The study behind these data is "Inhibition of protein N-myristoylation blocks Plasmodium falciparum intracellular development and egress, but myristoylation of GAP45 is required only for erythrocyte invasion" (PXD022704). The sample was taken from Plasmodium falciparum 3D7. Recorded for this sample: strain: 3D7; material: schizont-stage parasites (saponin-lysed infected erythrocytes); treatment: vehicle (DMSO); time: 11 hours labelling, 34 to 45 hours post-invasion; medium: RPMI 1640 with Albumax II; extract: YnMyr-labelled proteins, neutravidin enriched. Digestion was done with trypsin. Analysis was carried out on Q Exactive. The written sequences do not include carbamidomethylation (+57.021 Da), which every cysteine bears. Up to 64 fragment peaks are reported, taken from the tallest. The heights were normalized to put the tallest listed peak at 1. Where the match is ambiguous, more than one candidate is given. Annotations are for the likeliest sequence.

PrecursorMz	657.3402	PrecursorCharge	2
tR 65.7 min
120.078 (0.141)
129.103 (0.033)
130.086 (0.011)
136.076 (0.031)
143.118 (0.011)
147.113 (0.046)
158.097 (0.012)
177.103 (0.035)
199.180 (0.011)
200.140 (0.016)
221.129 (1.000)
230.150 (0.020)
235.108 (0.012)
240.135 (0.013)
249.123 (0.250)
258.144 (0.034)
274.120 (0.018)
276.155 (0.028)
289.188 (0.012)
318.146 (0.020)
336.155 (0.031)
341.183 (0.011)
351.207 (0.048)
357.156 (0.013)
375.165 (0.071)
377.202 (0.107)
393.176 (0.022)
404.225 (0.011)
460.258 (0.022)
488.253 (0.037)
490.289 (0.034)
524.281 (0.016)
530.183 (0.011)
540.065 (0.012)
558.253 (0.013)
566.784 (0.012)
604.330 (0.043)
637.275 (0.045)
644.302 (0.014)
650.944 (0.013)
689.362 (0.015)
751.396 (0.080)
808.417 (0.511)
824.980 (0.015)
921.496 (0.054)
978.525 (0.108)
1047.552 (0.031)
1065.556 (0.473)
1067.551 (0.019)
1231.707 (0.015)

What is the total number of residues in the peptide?
12 residues in total.

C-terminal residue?
That is lysine (K).

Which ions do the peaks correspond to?
y1 147.113
y2 276.155
y3 377.202
y4 490.289
y5 604.330
y6 751.396
y7 808.417
y8 921.496
y9 978.525
y10 1065.556
b2 249.123
b3 336.155
b4 393.176
y1-H2O 129.103
y1-NH3 130.086
y2-H2O 258.144
y10-H2O 1047.552
y10-H2O++ 524.281
b3-H2O 318.146
b4-H2O 375.165
b5-H2O 488.253
a2 221.129
internal-FS 235.108

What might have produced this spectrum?
TFSGIGFNLTEK (99%)